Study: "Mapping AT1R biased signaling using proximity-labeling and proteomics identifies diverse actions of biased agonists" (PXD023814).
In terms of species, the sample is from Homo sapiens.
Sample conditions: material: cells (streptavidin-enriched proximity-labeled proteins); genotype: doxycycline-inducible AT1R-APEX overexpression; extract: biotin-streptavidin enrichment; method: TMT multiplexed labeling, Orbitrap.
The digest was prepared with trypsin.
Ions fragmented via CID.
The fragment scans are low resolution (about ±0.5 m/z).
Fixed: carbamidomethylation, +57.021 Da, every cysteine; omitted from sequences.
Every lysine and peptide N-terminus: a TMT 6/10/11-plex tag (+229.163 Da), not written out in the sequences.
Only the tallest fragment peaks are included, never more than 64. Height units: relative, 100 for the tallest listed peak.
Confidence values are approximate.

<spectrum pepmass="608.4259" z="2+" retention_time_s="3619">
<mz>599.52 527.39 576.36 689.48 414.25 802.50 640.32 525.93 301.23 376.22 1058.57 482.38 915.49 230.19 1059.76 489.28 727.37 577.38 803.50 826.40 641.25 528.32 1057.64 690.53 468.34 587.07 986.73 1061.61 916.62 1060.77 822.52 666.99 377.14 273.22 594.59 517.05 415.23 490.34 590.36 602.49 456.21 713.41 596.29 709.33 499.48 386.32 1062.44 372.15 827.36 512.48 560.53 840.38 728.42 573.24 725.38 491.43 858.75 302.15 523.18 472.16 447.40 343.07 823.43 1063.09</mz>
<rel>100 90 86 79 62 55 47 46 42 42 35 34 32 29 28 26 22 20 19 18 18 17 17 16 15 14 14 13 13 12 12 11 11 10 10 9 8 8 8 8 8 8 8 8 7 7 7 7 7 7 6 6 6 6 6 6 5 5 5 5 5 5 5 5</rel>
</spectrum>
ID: ALLISLK (tentative) / ALLLSLK (tentative)
Ion assignments (top candidate): a1 (273.22), b1 (301.23), y1 (376.22), y1 13C (377.14), a2 (386.32), b2 (414.25), b2 13C (415.23), y2-NH3 (472.16), y2 (489.28), y2 13C (490.34), a3 (499.48), b3 (527.39), b3 13C (528.32), y3 (576.36), y3 13C (577.38), p-H2O 2+ (599.52), b4 (640.32), b4 13C (641.25), y4 (689.48), y4 13C (690.53), b5-H2O (709.33), b5 (727.37), b5 13C (728.42), y5 (802.50), y5 13C (803.50), b6-H2O (822.52), b6-H2O 13C (823.43), b6 (840.38), y6 (915.49), y6 13C (916.62)